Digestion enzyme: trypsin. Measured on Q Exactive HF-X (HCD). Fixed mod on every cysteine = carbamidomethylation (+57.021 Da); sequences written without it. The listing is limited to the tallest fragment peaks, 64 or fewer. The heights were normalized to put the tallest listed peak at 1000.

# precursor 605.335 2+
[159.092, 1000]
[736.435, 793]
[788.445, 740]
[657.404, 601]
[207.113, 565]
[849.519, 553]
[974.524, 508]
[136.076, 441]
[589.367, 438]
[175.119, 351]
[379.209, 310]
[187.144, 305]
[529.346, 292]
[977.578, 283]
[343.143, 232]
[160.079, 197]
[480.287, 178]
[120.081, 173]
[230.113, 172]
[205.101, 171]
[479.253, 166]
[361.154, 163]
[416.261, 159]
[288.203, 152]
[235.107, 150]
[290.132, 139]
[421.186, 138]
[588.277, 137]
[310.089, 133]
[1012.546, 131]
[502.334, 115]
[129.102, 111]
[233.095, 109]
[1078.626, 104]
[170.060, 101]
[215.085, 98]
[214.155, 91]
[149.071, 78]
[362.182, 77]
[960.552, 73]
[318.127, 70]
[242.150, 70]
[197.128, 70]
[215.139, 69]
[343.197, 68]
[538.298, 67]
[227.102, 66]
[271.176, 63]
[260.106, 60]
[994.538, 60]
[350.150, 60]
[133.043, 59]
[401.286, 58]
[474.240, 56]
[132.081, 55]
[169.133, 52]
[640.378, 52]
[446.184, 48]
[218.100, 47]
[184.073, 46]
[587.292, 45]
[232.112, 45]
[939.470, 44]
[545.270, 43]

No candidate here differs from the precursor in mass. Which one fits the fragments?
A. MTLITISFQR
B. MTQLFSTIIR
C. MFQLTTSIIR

Candidate B.

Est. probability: 99%
Interpreted peaks: y1 +R = 175.119 | y2 +I = 288.203 | y3 +I = 401.286 | y4 +T = 502.334 | y5 +S = 589.367 | y6 +F = 736.435 | y7 +L = 849.519 | y8 +Q = 977.578 | y9 +T = 1078.626 | b2 +MT = 233.095 | b3 +Q = 361.154 | b4 +L = 474.240 | y2-NH3 = 271.176 | y7-H2O(2+) = 416.261 | y8-NH3 = 960.552 | y8-H2O(2+) = 480.287 | b2-H2O = 215.085 | b3-H2O = 343.143 | a2 = 205.101 | int TQL = 343.197 | imm. F = 120.081